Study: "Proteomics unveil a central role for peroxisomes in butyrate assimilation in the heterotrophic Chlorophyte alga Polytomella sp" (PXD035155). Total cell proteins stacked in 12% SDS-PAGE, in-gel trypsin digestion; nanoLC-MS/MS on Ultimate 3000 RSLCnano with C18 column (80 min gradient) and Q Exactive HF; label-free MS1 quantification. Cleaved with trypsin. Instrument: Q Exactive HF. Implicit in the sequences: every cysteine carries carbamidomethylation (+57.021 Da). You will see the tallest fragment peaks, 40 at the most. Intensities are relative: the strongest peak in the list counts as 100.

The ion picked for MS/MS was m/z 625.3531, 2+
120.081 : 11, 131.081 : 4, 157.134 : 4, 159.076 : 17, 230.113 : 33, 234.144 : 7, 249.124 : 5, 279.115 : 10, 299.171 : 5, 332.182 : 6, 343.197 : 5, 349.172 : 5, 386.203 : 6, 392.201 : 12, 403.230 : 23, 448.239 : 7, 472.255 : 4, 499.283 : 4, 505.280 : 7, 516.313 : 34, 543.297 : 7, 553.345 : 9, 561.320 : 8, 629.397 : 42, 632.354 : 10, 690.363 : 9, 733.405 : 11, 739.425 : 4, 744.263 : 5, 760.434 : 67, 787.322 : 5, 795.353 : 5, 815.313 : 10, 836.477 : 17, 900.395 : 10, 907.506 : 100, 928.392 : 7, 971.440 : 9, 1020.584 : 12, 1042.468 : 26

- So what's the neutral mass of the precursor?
  The m/z less the proton mass (1.00728), all multiplied by 2, is 1248.692 Da.

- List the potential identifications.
  SAALFMIINAAK (99%)

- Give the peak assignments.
  403.230 y4, 516.313 y5, 629.397 y6, 760.434 y7, 907.506 y8, 1020.584 y9, 159.076 b2, 230.113 b3, 343.197 b4, 386.203 y4-17, 499.283 y5-17, 472.255 b5-18, 131.081 a2, 279.115 int. FM, 299.171 int. INA, 392.201 int. LFM, 505.280 int. LFMI, 120.081 immonium F